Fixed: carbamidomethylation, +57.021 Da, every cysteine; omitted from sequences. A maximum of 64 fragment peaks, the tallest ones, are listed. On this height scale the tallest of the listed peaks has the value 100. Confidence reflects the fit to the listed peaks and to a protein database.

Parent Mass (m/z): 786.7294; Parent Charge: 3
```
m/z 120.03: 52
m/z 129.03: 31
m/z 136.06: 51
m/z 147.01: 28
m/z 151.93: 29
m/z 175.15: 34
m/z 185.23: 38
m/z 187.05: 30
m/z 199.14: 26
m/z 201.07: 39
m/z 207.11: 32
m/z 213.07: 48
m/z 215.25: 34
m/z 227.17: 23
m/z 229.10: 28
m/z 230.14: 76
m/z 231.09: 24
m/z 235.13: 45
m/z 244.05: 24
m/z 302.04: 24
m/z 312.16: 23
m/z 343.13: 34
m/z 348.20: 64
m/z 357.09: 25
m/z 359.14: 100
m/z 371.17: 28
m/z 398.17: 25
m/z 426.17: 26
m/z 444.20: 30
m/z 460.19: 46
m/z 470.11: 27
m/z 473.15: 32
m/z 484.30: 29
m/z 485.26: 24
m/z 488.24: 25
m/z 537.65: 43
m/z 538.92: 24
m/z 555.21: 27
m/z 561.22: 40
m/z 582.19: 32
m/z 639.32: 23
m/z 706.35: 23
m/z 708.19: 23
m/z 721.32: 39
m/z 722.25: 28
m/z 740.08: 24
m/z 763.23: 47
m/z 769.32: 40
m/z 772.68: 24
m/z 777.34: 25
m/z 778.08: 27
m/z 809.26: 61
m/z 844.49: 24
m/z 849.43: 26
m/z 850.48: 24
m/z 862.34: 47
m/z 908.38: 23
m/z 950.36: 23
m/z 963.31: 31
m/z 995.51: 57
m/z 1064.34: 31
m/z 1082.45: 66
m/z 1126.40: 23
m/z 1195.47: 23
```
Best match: TQYEAGLVTEALSSVTFTTPDK, 0.99
Modifications: none
Calculated monoisotopic mass: 2357.1638 Da
Precursor error: +1.1 ppm
Matched intensity: 43%
Cleavages seen: 14 of 21
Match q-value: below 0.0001
Species: Salmonella phage
Measured neutral mass: 2357.166 Da
Marked peaks: 120.03 [F immonium], 129.03 [y1-H2O], 136.06 [Y immonium], 147.01 [y1], 213.07 [b2-NH3], 230.14 [b2], 244.05 [y2-H2O], 359.14 [y3], 460.19 [y4], 561.22 [y5], 582.19 [b11++], 639.32 [b12++], 708.19 [y6], 763.23 [b7], 809.26 [y7], 862.34 [b8], 908.38 [y8], 950.36 [b18++], 963.31 [b9], 995.51 [y9], 1082.45 [y10], 1195.47 [y11]

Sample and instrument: Biological source: Salmonella phage SPN3US. The sample: material: cells; medium: M9CA medium with glucose. Cleavage enzyme: trypsin. The instrument was Orbitrap Fusion Lumos. MS2 resolution: low (0.5 m/z tolerance).